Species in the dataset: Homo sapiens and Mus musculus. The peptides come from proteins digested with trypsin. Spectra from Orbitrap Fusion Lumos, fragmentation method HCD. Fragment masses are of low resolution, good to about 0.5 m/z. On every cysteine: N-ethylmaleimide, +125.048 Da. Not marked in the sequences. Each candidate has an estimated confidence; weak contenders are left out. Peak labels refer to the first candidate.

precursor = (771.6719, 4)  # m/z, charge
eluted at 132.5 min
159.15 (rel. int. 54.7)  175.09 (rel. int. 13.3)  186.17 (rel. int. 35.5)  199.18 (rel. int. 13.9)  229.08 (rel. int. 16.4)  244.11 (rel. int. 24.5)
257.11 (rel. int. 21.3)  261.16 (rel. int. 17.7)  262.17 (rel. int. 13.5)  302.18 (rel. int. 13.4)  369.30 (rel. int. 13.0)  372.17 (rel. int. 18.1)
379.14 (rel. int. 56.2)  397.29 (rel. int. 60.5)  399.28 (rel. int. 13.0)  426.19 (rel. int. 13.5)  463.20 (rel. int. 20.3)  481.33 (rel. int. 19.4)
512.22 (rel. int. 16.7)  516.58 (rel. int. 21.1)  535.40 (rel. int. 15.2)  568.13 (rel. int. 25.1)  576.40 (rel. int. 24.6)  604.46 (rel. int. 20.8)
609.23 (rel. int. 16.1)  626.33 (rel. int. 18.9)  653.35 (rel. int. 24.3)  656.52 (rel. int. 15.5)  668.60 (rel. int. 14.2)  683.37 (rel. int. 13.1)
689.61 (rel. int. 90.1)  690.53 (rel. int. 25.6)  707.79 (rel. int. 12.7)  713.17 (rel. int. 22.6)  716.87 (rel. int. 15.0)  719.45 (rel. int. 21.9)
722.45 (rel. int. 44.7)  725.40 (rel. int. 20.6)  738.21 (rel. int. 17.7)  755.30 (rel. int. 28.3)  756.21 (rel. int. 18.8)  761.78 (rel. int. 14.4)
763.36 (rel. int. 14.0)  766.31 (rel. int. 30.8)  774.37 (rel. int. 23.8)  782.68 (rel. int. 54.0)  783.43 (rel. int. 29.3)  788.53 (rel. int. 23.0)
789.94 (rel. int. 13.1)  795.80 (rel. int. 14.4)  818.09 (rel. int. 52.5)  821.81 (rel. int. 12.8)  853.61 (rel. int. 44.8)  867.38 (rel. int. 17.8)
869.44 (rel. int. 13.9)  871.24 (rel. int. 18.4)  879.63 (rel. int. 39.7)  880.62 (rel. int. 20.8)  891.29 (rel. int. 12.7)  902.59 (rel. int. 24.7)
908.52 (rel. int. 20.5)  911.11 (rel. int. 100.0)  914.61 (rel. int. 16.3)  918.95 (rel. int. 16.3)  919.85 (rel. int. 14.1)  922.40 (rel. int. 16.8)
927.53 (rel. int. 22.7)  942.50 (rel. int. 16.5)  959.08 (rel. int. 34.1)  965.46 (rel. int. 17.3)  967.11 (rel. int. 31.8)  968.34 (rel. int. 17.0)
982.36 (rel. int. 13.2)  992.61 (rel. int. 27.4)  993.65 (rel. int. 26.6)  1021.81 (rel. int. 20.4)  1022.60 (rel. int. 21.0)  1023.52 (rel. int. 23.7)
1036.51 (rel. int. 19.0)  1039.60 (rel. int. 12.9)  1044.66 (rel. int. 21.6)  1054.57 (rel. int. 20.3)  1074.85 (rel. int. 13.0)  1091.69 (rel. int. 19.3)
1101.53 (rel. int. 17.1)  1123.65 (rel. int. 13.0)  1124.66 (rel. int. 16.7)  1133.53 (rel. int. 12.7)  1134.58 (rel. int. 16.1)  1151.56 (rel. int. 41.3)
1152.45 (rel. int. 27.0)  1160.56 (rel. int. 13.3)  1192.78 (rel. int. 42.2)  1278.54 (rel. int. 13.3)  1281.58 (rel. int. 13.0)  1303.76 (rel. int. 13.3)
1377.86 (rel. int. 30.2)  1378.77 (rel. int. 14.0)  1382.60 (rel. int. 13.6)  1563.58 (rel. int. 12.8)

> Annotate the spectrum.
159.15	immonium W
261.16	y2
369.30	a4
397.29	b4
653.35	y6
689.61	y13++
722.45	b7
766.31	y7
782.68	y14++
818.09	y15++
853.61	y16++
879.63	y8
880.62	y8 iso1
908.52	b8
967.11	y18++
992.61	y9
1022.60	b9
1091.69	y10
1123.65	a10
1134.58	b10-NH3
1151.56	b10
1152.45	b10 iso1
1192.78	y11
1377.86	y13

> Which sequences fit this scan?
LPSVPVEWNEINAAWGQTVLLLHALANK (prob. 99%)

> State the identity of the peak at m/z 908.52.
Peak at m/z 908.52, assigned b8: the first 8 residues (LPSVPVEW), charge 1+.